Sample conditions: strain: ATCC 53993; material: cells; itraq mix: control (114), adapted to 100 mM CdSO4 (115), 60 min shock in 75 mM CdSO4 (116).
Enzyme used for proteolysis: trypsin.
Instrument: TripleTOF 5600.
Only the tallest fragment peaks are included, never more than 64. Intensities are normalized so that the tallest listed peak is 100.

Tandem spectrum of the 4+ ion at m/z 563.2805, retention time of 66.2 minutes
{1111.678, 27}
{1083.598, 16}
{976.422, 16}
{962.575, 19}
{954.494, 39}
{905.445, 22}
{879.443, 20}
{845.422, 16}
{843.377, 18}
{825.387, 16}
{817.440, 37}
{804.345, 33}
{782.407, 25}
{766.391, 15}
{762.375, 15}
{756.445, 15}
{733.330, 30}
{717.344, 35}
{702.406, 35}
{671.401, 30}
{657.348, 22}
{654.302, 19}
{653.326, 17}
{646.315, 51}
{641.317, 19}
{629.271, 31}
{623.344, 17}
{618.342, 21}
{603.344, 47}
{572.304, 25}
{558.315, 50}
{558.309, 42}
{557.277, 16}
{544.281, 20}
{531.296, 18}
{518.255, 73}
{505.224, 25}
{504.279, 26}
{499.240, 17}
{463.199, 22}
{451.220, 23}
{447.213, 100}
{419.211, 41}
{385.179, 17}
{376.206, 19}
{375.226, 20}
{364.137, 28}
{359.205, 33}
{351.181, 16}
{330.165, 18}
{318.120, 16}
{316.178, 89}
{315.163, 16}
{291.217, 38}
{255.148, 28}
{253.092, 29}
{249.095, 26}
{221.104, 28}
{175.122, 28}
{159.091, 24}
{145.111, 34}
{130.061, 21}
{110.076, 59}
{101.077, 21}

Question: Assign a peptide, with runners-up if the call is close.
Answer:
#1 [iTRAQ4plex]-GNMAQAWQHQHDVVETVR	99%

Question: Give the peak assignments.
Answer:
175.122,y1
504.279,y4
603.344,y5
702.406,y6
817.440,y7
954.494,y8
316.178,b2
447.213,b3
518.255,b4
646.315,b5
717.344,b6
629.271,b5-NH3
419.211,a3
330.165,internal-VET
159.091,imm. W
145.111,tag ion